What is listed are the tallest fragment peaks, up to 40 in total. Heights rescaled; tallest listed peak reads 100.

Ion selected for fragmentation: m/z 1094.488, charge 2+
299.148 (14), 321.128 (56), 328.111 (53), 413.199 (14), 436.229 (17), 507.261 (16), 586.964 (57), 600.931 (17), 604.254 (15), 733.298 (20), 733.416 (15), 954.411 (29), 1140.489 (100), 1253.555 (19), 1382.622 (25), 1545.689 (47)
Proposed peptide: TTPDDIYEIWSEESAFER, 90%
Mods: none | Formula: C97H138N22O36 | Calculated mass: 2186.9644 Da | Explained intensity: 60% | Bond coverage: 5 of 17 | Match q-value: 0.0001 | From protein: Protein CAF130 (CAF130, P53280) | Species: Saccharomyces cerevisiae | Neutral mass: 2186.961 Da
Peak assignments:
  954.411 y_8
  1140.489 y_9
  1253.555 y_10
  1382.622 y_11
  1545.689 y_12
  328.111 int PDD
  604.254 int PDDIY
  733.298 int PDDIYE

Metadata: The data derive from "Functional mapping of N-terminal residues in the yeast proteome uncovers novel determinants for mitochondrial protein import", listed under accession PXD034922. Sample source (organism): Saccharomyces cerevisiae. Enzyme used for proteolysis: trypsin. Instrument = Q Exactive; fragmentation = HCD.